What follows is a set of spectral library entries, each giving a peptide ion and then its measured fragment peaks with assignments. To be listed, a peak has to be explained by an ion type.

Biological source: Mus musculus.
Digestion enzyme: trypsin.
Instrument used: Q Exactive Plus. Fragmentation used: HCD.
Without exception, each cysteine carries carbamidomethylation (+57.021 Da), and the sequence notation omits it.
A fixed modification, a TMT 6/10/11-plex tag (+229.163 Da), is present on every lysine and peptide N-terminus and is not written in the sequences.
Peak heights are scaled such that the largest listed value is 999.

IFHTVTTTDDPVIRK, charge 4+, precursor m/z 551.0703
110.071 449 imm. H
120.080 60 imm. F
169.133 58 int PV-CO
173.128 102 int TV-CO
183.112 30 int TV-H2O
185.164 155 int VI-CO
197.128 35 int PV
201.122 38 int TV
213.159 64 int VI
230.169 271 whole tag
314.193 208 b3 2+
315.258 47 a1
343.252 147 b1
355.711 275 b4-H2O 2+
364.716 167 b4 2+
376.273 116 y1
405.245 29 b5-H2O 2+
412.779 54 y5-NH3 2+
421.292 999 y5 2+
455.768 42 b6-H2O 2+
462.325 38 a2
472.315 51 b2-H2O
478.806 73 y6 2+
490.320 356 b2
515.348 28 y2-NH3
586.843 32 y8 2+
599.385 31 a3
627.379 79 b3
628.432 48 y3-NH3
637.365 61 y9 2+
687.889 142 y10 2+
737.422 44 y11 2+
Match confidence: 99%

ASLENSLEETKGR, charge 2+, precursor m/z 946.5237
112.087 29 imm. R-NH3
158.092 47 y1-NH3
175.118 190 y1
230.170 999 whole tag
232.140 93 y2
273.211 282 a1
301.206 389 b1
360.243 109 a2
388.238 380 b2
473.328 127 a3
501.321 132 b3
602.370 57 a4
630.364 186 b4
690.444 175 y4
744.408 72 b5
819.485 98 y5
831.443 106 b6
1061.613 28 y7
1073.564 57 b8
1202.608 27 b9
1262.680 88 y9
Match confidence: 99%

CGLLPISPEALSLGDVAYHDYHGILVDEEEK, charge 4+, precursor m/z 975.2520
102.055 49 imm. E
110.071 140 imm. H
136.075 114 imm. Y
183.149 163 int LP-CO
185.092 130 int SP
199.107 123 int PE-CO
201.123 73 int IS
211.144 71 int LP
227.102 401 int PE
230.169 288 whole tag
272.159 58 int ALS
280.164 76 int PIS-H2O
298.139 409 int PEA
298.175 182 int PIS
314.133 136 int SPE
376.275 323 y1
385.171 88 int SPEA
390.200 51 b1
447.221 63 b2
480.244 59 y6-H2O 2+
505.317 71 y2
524.271 49 int PISPE
532.312 74 a3
560.305 435 b3
634.360 89 y3
645.392 66 a4
673.388 999 b4
763.400 138 y4
878.425 137 y5
883.525 189 b6
952.541 58 b7-H2O
970.556 383 b7
977.494 116 y6
1090.578 119 y7
1159.549 71 y18 2+
1160.059 134 y18 2+ isotope
1260.676 83 y9
1397.733 65 y10
Match confidence: 99%

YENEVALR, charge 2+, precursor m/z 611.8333
102.055 95 imm. E
112.087 55 imm. R-NH3
136.075 131 imm. Y
157.133 73 int AL-CO
158.092 197 y1-NH3
175.119 999 y1
185.128 52 int AL
230.170 938 whole tag
244.092 69 int EN
271.175 146 y2-NH3
288.203 70 y2
342.213 76 y3-NH3
365.238 65 a1
373.133 48 int ENE
393.232 120 b1
458.307 193 y4
494.279 48 a2
522.274 120 b2
636.317 146 b3
701.390 92 y6
737.365 138 a4
765.359 528 b4
830.430 98 y7
836.435 49 a5
864.426 202 b5
935.464 254 b6
Match confidence: 99%

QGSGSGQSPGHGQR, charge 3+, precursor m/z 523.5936
101.071 174 imm. Q
110.071 449 imm. H
145.060 130 int GS
167.092 57 int GH-CO
175.119 281 y1
186.087 154 int GQ
195.087 109 int GH
230.170 178 whole tag
249.132 393 y4 2+
277.642 147 y5 2+
292.139 91 int PGH
326.168 464 y6 2+
349.161 43 int PGHG
358.228 210 b1
360.198 518 y3
369.684 146 y7 2+
415.249 113 b2
474.288 39 a3
497.256 190 y4
502.281 247 b3
517.921 48 p-NH3 3+
541.291 38 b4-H2O
554.278 434 y5
559.302 408 b4
618.338 236 a5
628.324 115 b5-H2O
646.333 474 b5
651.330 999 y6
703.356 361 b6
738.361 235 y7
803.416 53 a7
831.414 266 b7
918.443 49 b8
Match confidence: 99%